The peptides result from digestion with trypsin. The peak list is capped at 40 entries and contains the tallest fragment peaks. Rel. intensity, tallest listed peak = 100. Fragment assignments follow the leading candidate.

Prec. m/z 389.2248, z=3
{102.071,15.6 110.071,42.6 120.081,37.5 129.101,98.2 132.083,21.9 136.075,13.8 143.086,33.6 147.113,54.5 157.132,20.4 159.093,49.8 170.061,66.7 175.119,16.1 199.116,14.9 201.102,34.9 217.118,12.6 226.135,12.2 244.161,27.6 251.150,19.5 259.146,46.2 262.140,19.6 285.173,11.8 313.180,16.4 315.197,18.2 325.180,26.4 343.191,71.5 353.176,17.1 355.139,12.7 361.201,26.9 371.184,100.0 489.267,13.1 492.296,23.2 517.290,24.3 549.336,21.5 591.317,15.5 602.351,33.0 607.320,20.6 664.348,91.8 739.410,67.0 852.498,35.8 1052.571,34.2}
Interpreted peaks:
147.113 → y1 +K
262.140 → y2 +D
489.267 → y4 +NL
602.351 → y5 +L
739.410 → y6 +H
852.498 → y7 +L
1052.571 → y9 +AE
129.101 → y1-H2O
361.201 → y6-H2O(2+)
157.132 → a2
110.071 → immonium H
Peptide: LAELHLNLDK
Confidence in the match: secure, 99%
Not ruled out: none close
Modified residues: none; Formula: C52H88N14O16; Theoretical neutral mass: 1164.6503 Da; Error: +2.0 ppm; Intensity explained: 33%; Precursor neutral mass: 1164.653 Da